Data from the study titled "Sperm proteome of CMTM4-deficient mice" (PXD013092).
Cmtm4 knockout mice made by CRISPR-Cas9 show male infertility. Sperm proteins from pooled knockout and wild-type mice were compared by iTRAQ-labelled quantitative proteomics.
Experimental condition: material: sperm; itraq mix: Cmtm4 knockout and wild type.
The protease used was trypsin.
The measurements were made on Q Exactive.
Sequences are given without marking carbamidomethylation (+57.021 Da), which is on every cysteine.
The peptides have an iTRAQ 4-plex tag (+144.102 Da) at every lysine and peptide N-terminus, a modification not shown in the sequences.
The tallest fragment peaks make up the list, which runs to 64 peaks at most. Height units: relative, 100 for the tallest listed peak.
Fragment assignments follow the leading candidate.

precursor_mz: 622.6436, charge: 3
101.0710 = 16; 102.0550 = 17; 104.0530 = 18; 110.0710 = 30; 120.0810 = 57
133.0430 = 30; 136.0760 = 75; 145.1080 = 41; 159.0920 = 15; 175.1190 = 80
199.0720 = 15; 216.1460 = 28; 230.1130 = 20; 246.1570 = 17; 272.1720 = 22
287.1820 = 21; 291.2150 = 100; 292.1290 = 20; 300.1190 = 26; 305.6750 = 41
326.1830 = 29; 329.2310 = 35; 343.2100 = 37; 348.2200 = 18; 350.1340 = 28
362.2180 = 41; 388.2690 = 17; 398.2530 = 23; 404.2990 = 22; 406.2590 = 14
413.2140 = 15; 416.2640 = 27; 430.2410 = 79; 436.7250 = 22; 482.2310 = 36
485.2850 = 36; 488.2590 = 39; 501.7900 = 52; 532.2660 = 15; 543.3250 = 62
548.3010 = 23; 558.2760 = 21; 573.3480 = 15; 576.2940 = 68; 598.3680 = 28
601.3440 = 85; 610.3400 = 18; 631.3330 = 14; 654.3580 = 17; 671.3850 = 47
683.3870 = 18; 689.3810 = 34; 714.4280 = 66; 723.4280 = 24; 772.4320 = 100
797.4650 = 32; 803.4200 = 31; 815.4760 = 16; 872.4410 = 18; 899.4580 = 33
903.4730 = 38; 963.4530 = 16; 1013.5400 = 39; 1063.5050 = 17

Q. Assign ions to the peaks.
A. y1 +R 175.12, y2 +A 246.16, y3 +P 343.21, y4 +S 430.24, y5 +L 543.33, y6 +Q 671.39, y7 +T 772.43, y8 +M 903.47, y9 +C 1063.51, b1 +A 216.15, b2 +I 329.23, b3 +S 416.26, b4 +C 576.29, b5 +L 689.38, b6 +N 803.42, b7 +C 963.45, y3-NH3 326.18, y4-NH3 413.21, y6-NH3 654.36, b3-H2O 398.25, a3 388.27, a4 548.30, Q immonium 101.07, M immonium 104.05, C(cam) immonium 133.04, tag ion 145.11

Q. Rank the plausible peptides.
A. AISCLNCMTQLSPAR, firm, 99%

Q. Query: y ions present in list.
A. y1, y2, y3, y4, y5, y6, y7, y8 and y9.

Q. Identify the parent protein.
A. Wolframin (Wfs1, P56695), residues 844 to 858.

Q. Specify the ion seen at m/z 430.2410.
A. The peak at m/z 430.2410 is assigned to y4, which represents the last 4 residues (SPAR), charge 1+.

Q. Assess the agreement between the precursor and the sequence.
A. By calculation the m/z is 622.6433, which means an error of +0.5 ppm.